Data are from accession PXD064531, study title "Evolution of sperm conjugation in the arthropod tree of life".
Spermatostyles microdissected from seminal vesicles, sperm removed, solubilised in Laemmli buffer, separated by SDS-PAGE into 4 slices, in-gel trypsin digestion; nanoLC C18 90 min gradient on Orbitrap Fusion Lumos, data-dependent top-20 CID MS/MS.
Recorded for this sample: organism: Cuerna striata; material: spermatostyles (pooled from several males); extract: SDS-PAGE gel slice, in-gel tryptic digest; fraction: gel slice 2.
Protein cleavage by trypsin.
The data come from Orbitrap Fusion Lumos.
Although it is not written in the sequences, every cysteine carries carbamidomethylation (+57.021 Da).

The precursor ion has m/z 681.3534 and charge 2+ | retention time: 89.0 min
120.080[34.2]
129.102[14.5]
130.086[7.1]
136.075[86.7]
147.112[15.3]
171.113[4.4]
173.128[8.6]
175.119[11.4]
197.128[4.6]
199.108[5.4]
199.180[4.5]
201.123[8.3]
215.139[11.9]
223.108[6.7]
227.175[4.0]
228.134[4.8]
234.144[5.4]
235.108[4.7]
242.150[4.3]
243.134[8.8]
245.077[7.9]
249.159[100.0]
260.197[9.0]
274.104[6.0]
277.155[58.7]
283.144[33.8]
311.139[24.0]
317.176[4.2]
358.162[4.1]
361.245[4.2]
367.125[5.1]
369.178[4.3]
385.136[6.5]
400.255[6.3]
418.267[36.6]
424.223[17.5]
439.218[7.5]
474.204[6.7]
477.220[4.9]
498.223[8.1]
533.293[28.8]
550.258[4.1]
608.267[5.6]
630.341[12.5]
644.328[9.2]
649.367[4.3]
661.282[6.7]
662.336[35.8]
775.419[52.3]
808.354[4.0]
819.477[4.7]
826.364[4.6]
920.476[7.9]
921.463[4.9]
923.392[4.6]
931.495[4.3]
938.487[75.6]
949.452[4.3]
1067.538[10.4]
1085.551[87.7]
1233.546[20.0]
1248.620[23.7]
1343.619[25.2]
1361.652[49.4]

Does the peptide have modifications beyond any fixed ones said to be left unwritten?
No.

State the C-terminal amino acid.
K = lysine.

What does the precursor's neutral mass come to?
Subtract 1.00728 from the m/z and multiply the result by 2: 1360.692 Da.

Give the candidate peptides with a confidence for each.
IYFYLEDGTIK
Certainty: secure, 99%

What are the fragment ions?
ion	m/z
Imm-F	120.080
y1-H2O	129.102
y1-NH3	130.086
Imm-Y	136.075
y1	147.112
int TI-H2O	197.128
int TI	215.139
int LE	243.134
int ED	245.077
a2	249.159
y2	260.197
int DGT	274.104
b2	277.155
int YF-CO	283.144
int YF	311.139
int LED	358.162
y3	361.245
y4-H2O	400.255
y4	418.267
b3	424.223
int YFY	474.204
y5	533.293
y6-H2O	644.328
y6	662.336
y7	775.419
y8-H2O	920.476
y8-NH3	921.463
y8	938.487
y9-H2O	1067.538
y9	1085.551
y10	1248.620

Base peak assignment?
At m/z 249.159 the ion is a2, which denotes the first 2 residues (IY), charge 1+, minus CO.

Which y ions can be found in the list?
y1, y2, y3, y4, y5, y6, y7, y8, y9 and y10.

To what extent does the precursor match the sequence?
m/z calculated: 681.3530. Resulting error: +0.6 ppm.

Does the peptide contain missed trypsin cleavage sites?
Missed sites: 0.